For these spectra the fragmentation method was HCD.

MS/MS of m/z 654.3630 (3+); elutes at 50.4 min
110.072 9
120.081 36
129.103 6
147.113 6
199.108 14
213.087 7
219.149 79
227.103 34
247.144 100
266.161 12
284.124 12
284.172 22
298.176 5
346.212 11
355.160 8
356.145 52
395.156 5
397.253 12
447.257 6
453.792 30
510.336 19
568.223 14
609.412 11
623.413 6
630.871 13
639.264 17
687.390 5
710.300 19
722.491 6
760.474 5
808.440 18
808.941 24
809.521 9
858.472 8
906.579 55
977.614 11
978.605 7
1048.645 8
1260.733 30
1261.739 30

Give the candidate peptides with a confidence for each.
FVVPEEPDAAPSLVLIHK (99%)

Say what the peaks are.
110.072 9 H immonium
120.081 36 F immonium
129.103 6 y1-H2O
147.113 6 y1
199.108 14 internal-PE-CO
213.087 7 internal-PD
219.149 79 a2
227.103 34 internal-PE
247.144 100 b2
266.161 12 y2-H2O
284.124 12 internal-PDA
284.172 22 y2
298.176 5 internal-PSL
346.212 11 b3
355.160 8 internal-PDAA
356.145 52 internal-PEE
395.156 5 unknown
397.253 12 y3
447.257 6 unknown
453.792 30 y8 2+
510.336 19 y4
568.223 14 internal-PEEPD
609.412 11 y5
623.413 6 internal-PSLVLI
630.871 13 y12 2+
639.264 17 internal-PEEPDA
687.390 5 unknown
710.300 19 unknown
722.491 6 y6
760.474 5 unknown
808.440 18 y15 2+
808.941 24 y15 2+ isotope
809.521 9 y7
858.472 8 unknown
906.579 55 y8
977.614 11 y9
978.605 7 unknown
1048.645 8 y10
1260.733 30 y12
1261.739 30 y12 isotope

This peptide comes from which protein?
Zinc finger protein 408 (ZNF408, Q9H9D4), residues 686 to 703.

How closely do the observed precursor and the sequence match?
Error +0.1 ppm vs. calculated m/z 654.3629.

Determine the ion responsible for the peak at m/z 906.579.
Ion: y8. m/z: 906.579. Corresponds to the last 8 residues (PSLVLIHK), charge 1+.

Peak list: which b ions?
b2 and b3.